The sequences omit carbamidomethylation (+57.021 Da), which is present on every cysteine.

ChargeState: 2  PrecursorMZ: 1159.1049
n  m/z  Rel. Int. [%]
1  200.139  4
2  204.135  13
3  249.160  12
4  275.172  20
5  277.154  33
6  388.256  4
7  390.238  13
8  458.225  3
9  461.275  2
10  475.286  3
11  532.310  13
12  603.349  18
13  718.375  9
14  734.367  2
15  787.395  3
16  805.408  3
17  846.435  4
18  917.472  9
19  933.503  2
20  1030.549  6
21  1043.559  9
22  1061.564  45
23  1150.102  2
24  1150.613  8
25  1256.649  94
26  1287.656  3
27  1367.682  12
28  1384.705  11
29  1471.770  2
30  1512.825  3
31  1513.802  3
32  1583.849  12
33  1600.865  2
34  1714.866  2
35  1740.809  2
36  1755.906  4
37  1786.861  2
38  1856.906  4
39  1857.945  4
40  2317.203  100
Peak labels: y2+ = 204.135, y3+ = 275.172, y4+ = 388.256, y5+ = 475.286, y6+ = 532.310, y7+ = 603.349, y8+ = 718.375, y9+ = 846.435, y10+ = 917.472, y11+ = 1030.549, y13+ = 1256.649, y14+ = 1384.705, y15+ = 1512.825, y16+ = 1583.849, y18+ = 1755.906, y19+ = 1856.906, b2+ = 277.154, b3+ = 390.238, b4+ = 461.275, b7+ = 734.367, b8+ = 805.408, b9+ = 933.503, b10+ = 1061.564, b12+ = 1287.656, b14+ = 1471.770, b16+ = 1714.866, y14-NH3+ = 1367.682, b8-H2O+ = 787.395, b10-H2O+ = 1043.559, a2+ = 249.160, prec-H2O++ = 1150.102, prec+ = 2317.203, internal AK = 200.139
Shortlist: {"LYIATGDAKQPELAQDAGSLAGK": 0.99}
Chemical formula: C101H165N27O35; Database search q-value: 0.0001; From protein: Putative PQQ dependent glucose 1-dehydrogenase (NVIE_023630, A0A060HMB7); Position in protein: 181-203; Protein's organism: Nitrososphaera viennensis; Stretches of unproven order: L1-Y2, G6-D7, P11-E12, G22-K23

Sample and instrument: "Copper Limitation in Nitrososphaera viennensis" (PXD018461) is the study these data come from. Organism: Nitrososphaera viennensis EN76. Sample conditions: strain: EN76; material: cells; treatment: copper limitation (TETA chelator); time: 13 days; extract: TRIzol protein extract. Peptides were produced with trypsin as the protease. Instrument of acquisition: Q Exactive Plus. Where isotope peaks gave a fragment's charge, it was converted to its singly charged m/z.